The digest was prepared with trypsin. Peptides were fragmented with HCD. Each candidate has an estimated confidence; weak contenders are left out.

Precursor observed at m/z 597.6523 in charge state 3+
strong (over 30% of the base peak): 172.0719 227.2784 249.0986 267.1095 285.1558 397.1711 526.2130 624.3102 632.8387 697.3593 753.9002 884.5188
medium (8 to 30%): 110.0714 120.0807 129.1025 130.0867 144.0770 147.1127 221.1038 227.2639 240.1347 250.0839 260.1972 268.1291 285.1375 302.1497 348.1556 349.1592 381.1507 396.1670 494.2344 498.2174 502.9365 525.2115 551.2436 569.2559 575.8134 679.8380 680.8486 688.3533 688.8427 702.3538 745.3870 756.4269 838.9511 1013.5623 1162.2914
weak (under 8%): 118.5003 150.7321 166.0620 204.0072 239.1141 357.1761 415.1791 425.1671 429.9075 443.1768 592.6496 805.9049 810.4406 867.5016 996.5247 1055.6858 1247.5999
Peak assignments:
147.1127 y1
260.1972 y2
884.5188 y7
1013.5623 y8
575.8134 y9++
632.8387 y10++
697.3593 y11++
753.9002 y12++
502.9365 y12+++
810.4406 y13++
838.9511 y14++
172.0719 b2
285.1558 b3
129.1025 y1-H2O
130.0867 y1-NH3
867.5016 y7-NH3
688.3533 y11-H2O++
688.8427 y11-NH3++
745.3870 y12-NH3++
268.1291 b3-NH3
494.2344 b9-NH3++
144.0770 a2
239.1141 HE-CO internal
249.0986 HE-H2O internal
267.1095 HE internal
357.1761 IEN internal
381.1507 ENH internal
110.0714 imm(H)
Best hit: NGIIENHEPLREELK
Confidence: confident, 99%
Modifications: none | Theoretical neutral mass: 1789.9323 Da | Precursor mass error: +1.6 ppm | Explained intensity: 57% | Bonds covered: 10 of 14 | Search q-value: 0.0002 | Observed mass: 1789.935 Da | Cleavage: one end was not made by the enzyme